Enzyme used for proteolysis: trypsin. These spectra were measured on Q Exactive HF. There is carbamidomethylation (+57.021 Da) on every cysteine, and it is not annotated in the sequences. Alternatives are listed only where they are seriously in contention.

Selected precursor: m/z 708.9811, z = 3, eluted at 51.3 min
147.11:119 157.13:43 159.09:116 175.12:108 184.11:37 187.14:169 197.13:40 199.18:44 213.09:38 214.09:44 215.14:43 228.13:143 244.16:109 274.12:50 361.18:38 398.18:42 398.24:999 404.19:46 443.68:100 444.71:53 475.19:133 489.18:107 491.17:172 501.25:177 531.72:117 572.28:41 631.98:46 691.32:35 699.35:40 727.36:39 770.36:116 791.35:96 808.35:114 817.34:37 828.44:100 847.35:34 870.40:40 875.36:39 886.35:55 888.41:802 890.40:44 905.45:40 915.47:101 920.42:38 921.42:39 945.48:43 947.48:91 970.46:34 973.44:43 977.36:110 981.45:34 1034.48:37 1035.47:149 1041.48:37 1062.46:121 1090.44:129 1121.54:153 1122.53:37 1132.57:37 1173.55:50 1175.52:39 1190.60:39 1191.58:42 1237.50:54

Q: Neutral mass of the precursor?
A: By the relation M = (m/z − 1.00728) × 3, M is 2123.921 Da.

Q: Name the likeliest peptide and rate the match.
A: ICASHTM[Oxidation]CLFPYDDPGPK - confident

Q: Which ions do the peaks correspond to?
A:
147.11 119 y1
157.13 43 ?
159.09 116 ?
175.12 108 ?
184.11 37 ?
187.14 169 ?
197.13 40 ?
199.18 44 ?
213.09 38 DP internal
214.09 44 ?
215.14 43 ?
228.13 143 ?
244.16 109 y2
274.12 50 b2
361.18 38 ?
398.18 42 ?
398.24 999 y4
404.19 46 ?
443.68 100 ?
444.71 53 y8++
475.19 133 ?
489.18 107 b8++
491.17 172 PYDD internal
501.25 177 ?
531.72 117 ?
572.28 41 ?
631.98 46 ?
691.32 35 ?
699.35 40 ?
727.36 39 ?
770.36 116 ?
791.35 96 y7
808.35 114 ?
817.34 37 ?
828.44 100 ?
847.35 34 ?
870.40 40 y8-H2O
875.36 39 ?
886.35 55 ?
888.41 802 y8
890.40 44 ?
905.45 40 ?
915.47 101 ?
920.42 38 ?
921.42 39 ?
945.48 43 ?
947.48 91 ?
970.46 34 ?
973.44 43 ?
977.36 110 b8
981.45 34 ?
1034.48 37 ?
1035.47 149 y9
1041.48 37 ?
1062.46 121 ?
1090.44 129 b9
1121.54 153 ?
1122.53 37 ?
1132.57 37 ?
1173.55 50 ?
1175.52 39 ?
1190.60 39 ?
1191.58 42 ?
1237.50 54 ?

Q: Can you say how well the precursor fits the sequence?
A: The theoretical m/z is 708.9778, which gives an error of +4.7 ppm.

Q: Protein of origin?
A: SCP domain-containing protein (A0A7M7IMG2), residues 146 to 163 (not unique: other genes encoding it, 5).

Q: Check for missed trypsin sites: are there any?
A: Missed cleavages: none.